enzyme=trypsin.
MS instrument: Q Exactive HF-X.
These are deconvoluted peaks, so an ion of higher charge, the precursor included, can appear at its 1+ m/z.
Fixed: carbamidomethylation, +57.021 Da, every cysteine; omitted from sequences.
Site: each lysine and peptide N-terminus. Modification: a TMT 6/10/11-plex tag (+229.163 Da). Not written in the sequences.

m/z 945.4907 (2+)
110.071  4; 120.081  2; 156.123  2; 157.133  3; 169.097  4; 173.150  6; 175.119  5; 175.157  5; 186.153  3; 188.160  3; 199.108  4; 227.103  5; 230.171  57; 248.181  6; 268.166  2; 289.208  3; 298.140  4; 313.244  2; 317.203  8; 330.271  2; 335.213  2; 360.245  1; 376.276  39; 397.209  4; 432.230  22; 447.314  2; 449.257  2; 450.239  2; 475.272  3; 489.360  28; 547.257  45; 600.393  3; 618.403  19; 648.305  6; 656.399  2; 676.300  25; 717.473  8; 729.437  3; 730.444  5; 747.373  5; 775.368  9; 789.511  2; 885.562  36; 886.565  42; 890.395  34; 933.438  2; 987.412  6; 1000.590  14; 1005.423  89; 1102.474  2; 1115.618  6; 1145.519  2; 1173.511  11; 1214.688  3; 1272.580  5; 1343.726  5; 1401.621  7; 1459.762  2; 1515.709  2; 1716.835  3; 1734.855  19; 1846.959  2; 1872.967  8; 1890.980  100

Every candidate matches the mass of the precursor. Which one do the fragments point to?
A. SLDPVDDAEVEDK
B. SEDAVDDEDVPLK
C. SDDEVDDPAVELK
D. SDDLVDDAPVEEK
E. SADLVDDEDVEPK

The answer is C. Count of matched b and y ions: 2 for A, 4 for B, 20 for C, 5 for D and 2 for E.

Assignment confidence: 0.99
Fragment matches: internal PA at 169.097, whole tag at 230.171, internal PAV at 268.166, a1 at 289.208, b1 at 317.203, y1 at 376.276, internal PAVE at 397.209, b2 at 432.230, y2 at 489.360, b3 at 547.257, y3-H2O at 600.393, y3 at 618.403, a4 at 648.305, b4 at 676.300, y4 at 717.473, a5 at 747.373, b5 at 775.368, y6 at 885.562, b6 at 890.395, b7-H2O at 987.412, y7 at 1000.590, b7 at 1005.423, b8 at 1102.474, y8 at 1115.618, a9 at 1145.519, b9 at 1173.511, y9 at 1214.688, b10 at 1272.580, y10 at 1343.726, b11 at 1401.621